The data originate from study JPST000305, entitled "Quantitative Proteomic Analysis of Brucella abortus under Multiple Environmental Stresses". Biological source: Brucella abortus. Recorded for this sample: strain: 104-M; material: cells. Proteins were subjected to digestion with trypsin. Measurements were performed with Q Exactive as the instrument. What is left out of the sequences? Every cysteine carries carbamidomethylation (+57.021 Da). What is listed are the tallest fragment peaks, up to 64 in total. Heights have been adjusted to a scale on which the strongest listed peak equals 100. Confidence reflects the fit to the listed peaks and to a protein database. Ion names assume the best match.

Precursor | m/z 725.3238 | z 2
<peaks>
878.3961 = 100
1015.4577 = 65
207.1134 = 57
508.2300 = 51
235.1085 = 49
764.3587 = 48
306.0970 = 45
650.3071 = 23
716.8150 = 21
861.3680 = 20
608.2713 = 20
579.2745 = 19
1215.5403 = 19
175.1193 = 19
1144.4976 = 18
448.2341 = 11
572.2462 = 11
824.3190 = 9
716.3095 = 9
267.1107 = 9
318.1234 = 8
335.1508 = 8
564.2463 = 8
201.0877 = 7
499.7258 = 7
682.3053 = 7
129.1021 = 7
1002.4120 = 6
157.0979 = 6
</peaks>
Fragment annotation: y1 = 175.1193, internal AE = 201.0877, a2 = 207.1134, b2 = 235.1085, internal EH = 267.1107, y2-17 = 318.1234, y2 = 335.1508, y3 = 448.2341, y8-17^2 = 499.7258, y8^2 = 508.2300, y9-17^2 = 564.2463, b5 = 572.2462, y4 = 579.2745, y10^2 = 608.2713, y5 = 650.3071, p-18^2 = 716.3095, p-17^2 = 716.8150, y6 = 764.3587, y7-17 = 861.3680, y7 = 878.3961, b9 = 1002.4120, y8 = 1015.4577, y9 = 1144.4976, y10 = 1215.5403
Interpretation: SFAEHNNAMLCR
How sure: almost certain
Modified residues: only the fixed ones
Molecular formula: C59H92N20O19S2
Theoretical neutral mass: 1448.6289 Da
Mass error: +2.9 ppm
Matched intensity: 89%
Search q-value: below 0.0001
From protein: Lysine--tRNA ligase (lysS, Q578R8)
Species: Brucella abortus
Neutral mass: 1448.633 Da
Stretches of unproven order: S1-F2